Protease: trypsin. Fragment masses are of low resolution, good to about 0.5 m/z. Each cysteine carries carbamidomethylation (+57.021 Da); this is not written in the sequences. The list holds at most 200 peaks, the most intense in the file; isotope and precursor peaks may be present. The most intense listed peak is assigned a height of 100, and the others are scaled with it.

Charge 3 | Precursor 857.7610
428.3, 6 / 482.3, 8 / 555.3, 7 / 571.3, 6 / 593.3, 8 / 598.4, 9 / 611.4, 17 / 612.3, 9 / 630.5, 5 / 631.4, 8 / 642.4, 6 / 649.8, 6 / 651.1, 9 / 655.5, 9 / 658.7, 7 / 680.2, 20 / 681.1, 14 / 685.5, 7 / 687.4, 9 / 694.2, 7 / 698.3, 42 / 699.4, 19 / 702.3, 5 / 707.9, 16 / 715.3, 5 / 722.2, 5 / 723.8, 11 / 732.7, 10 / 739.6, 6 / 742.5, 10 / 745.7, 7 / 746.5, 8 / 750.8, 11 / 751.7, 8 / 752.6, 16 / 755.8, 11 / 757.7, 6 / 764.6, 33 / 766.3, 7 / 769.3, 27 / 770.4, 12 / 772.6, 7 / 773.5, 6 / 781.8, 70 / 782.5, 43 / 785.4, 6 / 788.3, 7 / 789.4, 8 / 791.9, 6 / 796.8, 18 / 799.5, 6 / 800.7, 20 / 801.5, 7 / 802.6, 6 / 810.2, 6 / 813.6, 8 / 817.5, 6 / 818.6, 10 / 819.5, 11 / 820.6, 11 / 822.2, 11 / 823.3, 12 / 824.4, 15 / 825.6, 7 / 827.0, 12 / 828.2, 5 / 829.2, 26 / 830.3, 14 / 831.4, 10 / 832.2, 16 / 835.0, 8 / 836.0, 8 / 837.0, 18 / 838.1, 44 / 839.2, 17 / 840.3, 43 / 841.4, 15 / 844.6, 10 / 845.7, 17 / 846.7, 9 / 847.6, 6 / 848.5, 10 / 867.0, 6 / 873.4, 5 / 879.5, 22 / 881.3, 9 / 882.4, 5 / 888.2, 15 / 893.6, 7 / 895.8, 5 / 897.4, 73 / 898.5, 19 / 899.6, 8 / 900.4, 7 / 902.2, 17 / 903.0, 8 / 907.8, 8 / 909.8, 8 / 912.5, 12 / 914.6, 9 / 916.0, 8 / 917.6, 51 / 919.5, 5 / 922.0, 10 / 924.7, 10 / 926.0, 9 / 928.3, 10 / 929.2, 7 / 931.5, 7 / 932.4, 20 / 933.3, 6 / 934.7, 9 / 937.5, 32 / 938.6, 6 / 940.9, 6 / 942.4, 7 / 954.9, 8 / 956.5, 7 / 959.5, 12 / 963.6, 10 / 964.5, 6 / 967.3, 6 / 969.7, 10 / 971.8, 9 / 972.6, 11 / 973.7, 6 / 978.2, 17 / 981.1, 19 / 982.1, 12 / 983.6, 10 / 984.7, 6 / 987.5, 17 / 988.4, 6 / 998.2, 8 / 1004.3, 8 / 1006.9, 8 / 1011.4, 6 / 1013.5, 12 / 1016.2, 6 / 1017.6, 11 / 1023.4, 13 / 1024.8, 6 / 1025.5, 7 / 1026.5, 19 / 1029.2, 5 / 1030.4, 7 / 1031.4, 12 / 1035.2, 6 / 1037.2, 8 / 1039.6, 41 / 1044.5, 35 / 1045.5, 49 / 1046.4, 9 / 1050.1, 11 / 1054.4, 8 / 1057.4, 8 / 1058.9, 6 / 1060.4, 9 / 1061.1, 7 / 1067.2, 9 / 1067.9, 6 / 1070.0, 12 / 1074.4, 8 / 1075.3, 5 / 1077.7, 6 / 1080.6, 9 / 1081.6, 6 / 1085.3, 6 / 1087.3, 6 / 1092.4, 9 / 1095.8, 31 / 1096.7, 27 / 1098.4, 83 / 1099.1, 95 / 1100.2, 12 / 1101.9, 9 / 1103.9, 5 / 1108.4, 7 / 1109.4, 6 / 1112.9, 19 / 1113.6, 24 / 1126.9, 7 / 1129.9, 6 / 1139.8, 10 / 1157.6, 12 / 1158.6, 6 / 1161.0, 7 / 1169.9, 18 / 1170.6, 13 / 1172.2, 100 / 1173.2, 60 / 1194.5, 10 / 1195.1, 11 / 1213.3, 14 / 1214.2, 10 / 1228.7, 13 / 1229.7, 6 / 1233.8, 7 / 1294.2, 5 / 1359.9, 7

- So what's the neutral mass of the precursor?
  The neutral mass is 2570.261 Da, from (m/z − 1.00728) × 3.

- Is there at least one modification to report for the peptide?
  The answer is no.

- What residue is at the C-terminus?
  Lysine, i.e. K.

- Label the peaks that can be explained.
  482.3	y4
698.3	y6
769.3	y7
840.3	y8
897.4	y9
1044.5	y10
1157.6	y11
987.5	y19^2
598.4	b6
707.9	b14^2
764.6	b15^2
838.1	b16^2
937.5	b19^2
981.1	b20^2
1045.5	b21^2
1095.8	b22^2
1213.3	b24^2
593.3	y5-18
823.3	y8-17
699.4	y6 isotope
770.4	y7 isotope
841.4	y8 isotope
898.5	y9 isotope
1158.6	y11 isotope

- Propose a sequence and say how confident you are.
  GLKDAISCGVNEVAIFGAASETFSK
P(correct): 0.99